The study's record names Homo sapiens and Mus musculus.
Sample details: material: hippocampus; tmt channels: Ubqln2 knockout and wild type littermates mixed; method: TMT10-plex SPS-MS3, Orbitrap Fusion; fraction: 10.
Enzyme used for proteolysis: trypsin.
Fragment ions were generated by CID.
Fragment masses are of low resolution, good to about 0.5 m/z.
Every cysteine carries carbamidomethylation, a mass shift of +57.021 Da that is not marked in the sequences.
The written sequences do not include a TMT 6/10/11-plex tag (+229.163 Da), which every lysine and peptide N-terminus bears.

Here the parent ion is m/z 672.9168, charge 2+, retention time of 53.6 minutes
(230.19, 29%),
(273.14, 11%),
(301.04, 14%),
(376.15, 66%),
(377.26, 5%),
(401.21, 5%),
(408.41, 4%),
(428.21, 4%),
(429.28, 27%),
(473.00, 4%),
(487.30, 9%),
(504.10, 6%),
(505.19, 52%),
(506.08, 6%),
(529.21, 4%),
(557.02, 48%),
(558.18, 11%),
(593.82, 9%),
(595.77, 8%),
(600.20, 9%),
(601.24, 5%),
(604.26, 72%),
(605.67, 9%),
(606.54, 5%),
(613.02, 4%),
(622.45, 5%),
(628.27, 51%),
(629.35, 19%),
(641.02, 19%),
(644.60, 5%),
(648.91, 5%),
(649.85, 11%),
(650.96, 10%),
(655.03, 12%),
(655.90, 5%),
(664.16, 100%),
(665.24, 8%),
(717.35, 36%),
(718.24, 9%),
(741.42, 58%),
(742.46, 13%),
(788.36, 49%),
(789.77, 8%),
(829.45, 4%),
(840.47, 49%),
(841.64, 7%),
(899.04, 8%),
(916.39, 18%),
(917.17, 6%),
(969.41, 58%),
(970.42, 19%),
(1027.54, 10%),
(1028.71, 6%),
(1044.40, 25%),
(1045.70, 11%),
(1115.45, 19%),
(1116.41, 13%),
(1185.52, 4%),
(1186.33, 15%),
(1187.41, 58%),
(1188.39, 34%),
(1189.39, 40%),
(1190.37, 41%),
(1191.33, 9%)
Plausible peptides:
* AQQALVQ(+0.98)K - high
Mods: deamidation on Q7 | Formula: C54[13C]8H107N13[15N]2O17 | Error: +0.9 ppm | Explained intensity: 61% | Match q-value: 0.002 | Organism: Mus musculus | Measured neutral mass: 1343.819 Da
Ion assignments: y1+ 376.15 | y2+ 505.19 | y3+ 604.26 | y4+ 717.35 | y5+ 788.36 | y6+ 916.39 | y7+ 1044.40 | b1+ 301.04 | b2+ 429.28 | b4+ 628.27 | b5+ 741.42 | b6+ 840.47 | b7+ 969.41 | y7-NH3+ 1027.54 | a1+ 273.14 | a2+ 401.21 | a3+ 529.21 | a4+ 600.20 | p-H2O++ 664.16 | y1+ isotope 377.26 | y2+ isotope 506.08 | b4+ isotope 629.35 | y4+ isotope 718.24 | b5+ isotope 742.46 | b6+ isotope 841.64 | b7+ isotope 970.42 | y7-NH3+ isotope 1028.71